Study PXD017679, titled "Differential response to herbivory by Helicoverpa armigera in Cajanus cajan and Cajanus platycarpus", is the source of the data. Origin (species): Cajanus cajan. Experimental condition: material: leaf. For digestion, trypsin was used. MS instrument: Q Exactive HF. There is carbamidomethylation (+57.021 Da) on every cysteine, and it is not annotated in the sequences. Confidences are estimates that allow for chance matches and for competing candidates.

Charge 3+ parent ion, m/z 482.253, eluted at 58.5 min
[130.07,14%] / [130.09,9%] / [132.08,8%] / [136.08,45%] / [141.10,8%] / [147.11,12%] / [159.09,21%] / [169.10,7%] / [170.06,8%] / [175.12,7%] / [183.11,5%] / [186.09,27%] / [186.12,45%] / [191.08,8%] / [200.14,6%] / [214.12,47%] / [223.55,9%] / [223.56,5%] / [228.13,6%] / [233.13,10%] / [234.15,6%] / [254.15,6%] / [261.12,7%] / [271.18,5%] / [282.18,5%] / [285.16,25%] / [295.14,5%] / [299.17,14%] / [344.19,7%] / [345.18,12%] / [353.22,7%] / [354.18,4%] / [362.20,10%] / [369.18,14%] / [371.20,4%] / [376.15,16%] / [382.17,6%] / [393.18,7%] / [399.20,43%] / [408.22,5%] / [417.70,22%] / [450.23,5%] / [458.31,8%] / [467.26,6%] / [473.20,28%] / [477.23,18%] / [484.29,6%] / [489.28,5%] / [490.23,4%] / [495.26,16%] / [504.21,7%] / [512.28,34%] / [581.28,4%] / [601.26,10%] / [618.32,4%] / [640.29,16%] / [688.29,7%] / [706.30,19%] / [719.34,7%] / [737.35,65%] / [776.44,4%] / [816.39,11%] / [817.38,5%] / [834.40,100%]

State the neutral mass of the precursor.
It comes to 1443.737 Da, via (m/z − 1.00728) × 3.

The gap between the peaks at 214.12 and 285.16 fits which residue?
Here the gap is 71.04, a match for alanine (A) with its residue mass of 71.04.

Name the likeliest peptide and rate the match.
NVANIVPPYDQSK
Probability: 0.99
Lower-ranked matches: none

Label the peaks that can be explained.
834.40 [y7] | 737.35 [y6] | 214.12 [b2] | 136.08 [immonium Y] | 186.12 [a2] | 399.20 [b4] | 512.28 [b5] | 473.20 [int. PPYD] | 186.09 [int. AN] | 285.16 [b3] | 417.70 [y7++] | 477.23 [y4] | 376.15 [int. PYD] | 640.29 [y5] | 495.26 [b5-NH3] | 299.17 [int. ANI] | 369.18 [y6++] | 345.18 [y3-NH3] | 147.11 [y1] | 816.39 [y7-H2O] | 233.13 [int. PY-CO] | 601.26 [int. PPYDQ] | 362.20 [y3] | 130.09 [y1-NH3] | 504.21 [int. PYDQ] | 344.19 [y3-H2O] | 261.12 [int. PY] | 688.29 [int. PPYDQS] | 719.34 [y6-H2O] | 228.13 [int. NI] | 484.29 [a5] | 234.15 [y2] | 200.14 [int. NI-CO] | 382.17 [b4-NH3] | 371.20 [a4]

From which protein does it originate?
Carbonic anhydrase (KK1_039389, A0A151R9U9), residues 183 to 195.

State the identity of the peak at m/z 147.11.
The ion observed at m/z 147.11 is y1. It represents the last residue (K), charge 1+.